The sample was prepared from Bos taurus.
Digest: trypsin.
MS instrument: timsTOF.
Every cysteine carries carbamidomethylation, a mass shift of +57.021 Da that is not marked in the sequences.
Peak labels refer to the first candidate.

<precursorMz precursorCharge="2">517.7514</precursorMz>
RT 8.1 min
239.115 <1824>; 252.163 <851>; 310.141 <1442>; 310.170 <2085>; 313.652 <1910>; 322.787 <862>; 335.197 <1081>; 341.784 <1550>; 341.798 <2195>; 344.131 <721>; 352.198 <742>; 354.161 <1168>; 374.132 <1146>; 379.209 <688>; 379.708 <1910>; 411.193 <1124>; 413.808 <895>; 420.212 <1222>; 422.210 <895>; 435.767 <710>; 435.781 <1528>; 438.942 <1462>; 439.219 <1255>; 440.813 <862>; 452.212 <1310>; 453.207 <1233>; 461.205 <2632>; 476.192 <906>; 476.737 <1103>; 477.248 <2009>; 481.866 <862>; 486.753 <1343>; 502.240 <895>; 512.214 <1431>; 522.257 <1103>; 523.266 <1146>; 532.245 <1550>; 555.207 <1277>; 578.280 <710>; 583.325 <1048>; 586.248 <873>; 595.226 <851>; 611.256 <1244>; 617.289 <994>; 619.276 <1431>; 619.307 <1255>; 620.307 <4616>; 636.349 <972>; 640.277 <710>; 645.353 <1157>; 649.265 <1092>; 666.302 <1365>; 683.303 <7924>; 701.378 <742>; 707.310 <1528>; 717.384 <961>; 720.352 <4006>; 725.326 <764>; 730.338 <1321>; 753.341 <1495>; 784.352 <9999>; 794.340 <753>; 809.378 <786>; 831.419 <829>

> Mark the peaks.
b3+ 352.198; b6-H2O++ 354.161; y3+ 439.219; y7-H2O++ 452.212; y7++ 461.205; y4-CH4SO+ 522.257; b5-H2O+ 578.280; y4+ 586.248; y5-CH4SO+ 619.307; y5+ 683.303; b6-H2O+ 707.310; y6-CH4SO+ 720.352; b6+ 725.326; y6+ 784.352

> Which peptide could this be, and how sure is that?
IHTPM[Oxidation]EYK [very high]